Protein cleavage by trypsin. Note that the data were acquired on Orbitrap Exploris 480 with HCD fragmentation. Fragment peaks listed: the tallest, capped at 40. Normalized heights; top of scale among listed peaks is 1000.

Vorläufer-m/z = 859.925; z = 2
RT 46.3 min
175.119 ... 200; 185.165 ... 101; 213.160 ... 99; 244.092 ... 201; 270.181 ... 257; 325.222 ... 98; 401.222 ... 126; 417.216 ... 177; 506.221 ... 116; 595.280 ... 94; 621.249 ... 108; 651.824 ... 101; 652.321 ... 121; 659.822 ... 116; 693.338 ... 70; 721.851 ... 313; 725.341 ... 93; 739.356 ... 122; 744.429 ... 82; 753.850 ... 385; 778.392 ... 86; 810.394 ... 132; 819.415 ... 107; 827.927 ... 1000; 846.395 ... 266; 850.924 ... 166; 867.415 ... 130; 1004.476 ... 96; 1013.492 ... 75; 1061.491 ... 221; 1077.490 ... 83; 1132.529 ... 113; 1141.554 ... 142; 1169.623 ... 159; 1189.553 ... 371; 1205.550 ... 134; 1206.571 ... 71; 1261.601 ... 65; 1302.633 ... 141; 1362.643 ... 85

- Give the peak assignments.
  [(175.119, "y1"), (652.321, "y5"), (739.356, "y6"), (867.415, "y7"), (1004.476, "y8"), (1061.491, "y9"), (1132.529, "y10"), (1189.553, "y11"), (595.280, "y11^2"), (1302.633, "y12"), (651.824, "y12^2"), (725.341, "y13^2"), (753.850, "y14^2"), (810.394, "y15^2"), (213.160, "b2"), (270.181, "b3"), (417.216, "b4"), (693.338, "y13-CH4SO^2"), (721.851, "y14-CH4SO^2"), (778.392, "y15-CH4SO^2"), (185.165, "a2"), (827.927, "parent-CH4SO^2"), (850.924, "parent-H2O^2")]

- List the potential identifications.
  VLGM(ox)IGAGHQSAFQMR
ID confidence: 0.99

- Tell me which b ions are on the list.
  b2, b3 and b4.

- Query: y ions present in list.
  y1, y5, y6, y7, y8, y9, y10, y11, y12, y13, y14 and y15.

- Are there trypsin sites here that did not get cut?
  It has none.

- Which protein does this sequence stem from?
  Iminosuccinate reductase (bhcD, A1B8Z0), residues 129 to 144.